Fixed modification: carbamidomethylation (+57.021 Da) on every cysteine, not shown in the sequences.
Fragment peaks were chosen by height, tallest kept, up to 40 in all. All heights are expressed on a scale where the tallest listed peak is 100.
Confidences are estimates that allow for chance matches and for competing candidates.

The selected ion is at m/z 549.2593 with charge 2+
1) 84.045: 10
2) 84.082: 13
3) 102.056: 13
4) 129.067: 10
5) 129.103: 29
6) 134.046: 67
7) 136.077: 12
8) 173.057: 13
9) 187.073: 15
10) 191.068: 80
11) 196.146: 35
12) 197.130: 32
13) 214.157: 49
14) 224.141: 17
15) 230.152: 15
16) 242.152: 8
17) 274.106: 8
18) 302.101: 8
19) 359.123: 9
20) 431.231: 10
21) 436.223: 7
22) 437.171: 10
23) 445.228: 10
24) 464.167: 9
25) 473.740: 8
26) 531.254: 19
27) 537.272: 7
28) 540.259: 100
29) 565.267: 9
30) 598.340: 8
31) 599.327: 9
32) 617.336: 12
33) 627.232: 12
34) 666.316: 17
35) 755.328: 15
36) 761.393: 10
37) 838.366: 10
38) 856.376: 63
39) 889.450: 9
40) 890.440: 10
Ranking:
* QITKYSGEGD: high
Elemental formula: C46H72N12O19
Error: +0.3 ppm
Share of listed intensity explained: 77%
Backbone bonds with an ion: 6 of 9
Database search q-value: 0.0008
Observed mass: 1096.504 Da
Specificity: one end was not made by the enzyme
Residues whose order the peaks leave open: Q1-I2, S6-E8
Peak labels: 84.05 -> Imm-E-H2O; 84.08 -> Imm-K-NH3; 102.06 -> Imm-E; 134.05 -> y(1); 136.08 -> Imm-Y; 173.06 -> y(2)-H2O; 187.07 -> internal-GE; 191.07 -> y(2); 214.16 -> a(2); 224.14 -> b(2)-H2O; 230.15 -> internal-TK; 242.15 -> b(2); 274.11 -> internal-SGE; 302.10 -> y(3)-H2O; 359.12 -> y(4)-H2O; 436.22 -> internal-KYSG; 437.17 -> internal-YSGE; 445.23 -> b(8)-H2O²⁺; 464.17 -> y(5); 473.74 -> b(9)-H2O²⁺; 540.26 -> precursor-H2O²⁺; 617.34 -> b(5)-NH3; 627.23 -> y(6); 755.33 -> y(7); 761.39 -> b(7)-NH3; 838.37 -> y(8)-H2O; 856.38 -> y(8); 889.45 -> b(8)-H2O; 890.44 -> b(8)-NH3

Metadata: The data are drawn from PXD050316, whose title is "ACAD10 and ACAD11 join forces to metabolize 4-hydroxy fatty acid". Origin (species): Homo sapiens. Proteolysis: Glu-C. Precursors were fragmented using HCD; instrument: Orbitrap Fusion Lumos.